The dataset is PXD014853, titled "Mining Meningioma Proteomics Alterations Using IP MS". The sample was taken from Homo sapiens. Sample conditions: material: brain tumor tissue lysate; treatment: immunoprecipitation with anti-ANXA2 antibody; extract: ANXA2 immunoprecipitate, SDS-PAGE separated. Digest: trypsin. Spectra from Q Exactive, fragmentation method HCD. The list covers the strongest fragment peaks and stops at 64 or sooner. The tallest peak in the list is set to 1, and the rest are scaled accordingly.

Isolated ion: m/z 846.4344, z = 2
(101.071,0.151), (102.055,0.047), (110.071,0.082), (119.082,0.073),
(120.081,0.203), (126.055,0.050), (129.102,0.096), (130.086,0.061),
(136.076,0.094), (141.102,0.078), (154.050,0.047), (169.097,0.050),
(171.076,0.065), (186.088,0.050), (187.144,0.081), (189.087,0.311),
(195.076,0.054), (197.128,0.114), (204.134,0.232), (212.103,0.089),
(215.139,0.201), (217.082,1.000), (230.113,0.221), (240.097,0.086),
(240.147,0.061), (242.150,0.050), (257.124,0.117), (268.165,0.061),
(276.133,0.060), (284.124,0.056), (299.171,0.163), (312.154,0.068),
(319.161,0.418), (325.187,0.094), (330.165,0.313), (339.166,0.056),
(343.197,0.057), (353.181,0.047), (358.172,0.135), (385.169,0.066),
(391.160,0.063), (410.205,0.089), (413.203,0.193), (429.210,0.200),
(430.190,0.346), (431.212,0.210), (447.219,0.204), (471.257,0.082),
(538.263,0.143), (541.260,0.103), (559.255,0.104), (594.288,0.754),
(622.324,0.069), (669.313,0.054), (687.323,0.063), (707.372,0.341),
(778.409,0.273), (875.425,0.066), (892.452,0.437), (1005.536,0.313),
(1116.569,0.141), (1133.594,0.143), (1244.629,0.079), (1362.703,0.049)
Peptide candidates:
#1 SELTQQLNALFQD[+57.0215]K, likely, 70%
Observed mass: 1690.854 Da
Identified fragments:
m/z 217.082: b2
m/z 594.288: y4
m/z 892.452: y7
m/z 319.161: y2
m/z 430.190: y3-NH3
m/z 707.372: y5
m/z 1005.536: y8
m/z 330.165: b3
m/z 189.087: a2
m/z 778.409: y6
m/z 230.113: internal TQ
m/z 431.212: b4
m/z 447.219: y3
m/z 120.081: imm(F)
m/z 215.139: internal LT
m/z 429.210: y3-H2O
m/z 413.203: b4-H2O
m/z 299.171: internal LNA
m/z 101.071: imm(Q)
m/z 1133.594: y9
m/z 1116.569: y9-NH3
m/z 358.172: internal TQQ
m/z 257.124: internal QQ
m/z 197.128: internal LT-H2O
m/z 541.260: b5-H2O
m/z 129.102: y1-H2O
m/z 325.187: internal LTQ-H2O
m/z 212.103: internal TQ-H2O
m/z 471.257: internal LTQQ
m/z 187.144: internal LT-CO
m/z 1244.629: y10-NH3
m/z 622.324: y10-H2O++
m/z 312.154: b3-H2O
m/z 875.425: y7-NH3
m/z 130.086: y1-NH3
m/z 276.133: internal FQ
m/z 343.197: internal LTQ
m/z 669.313: b6-H2O
m/z 242.150: internal QL
m/z 186.088: internal NA
m/z 1362.703: y11
m/z 102.055: imm(E)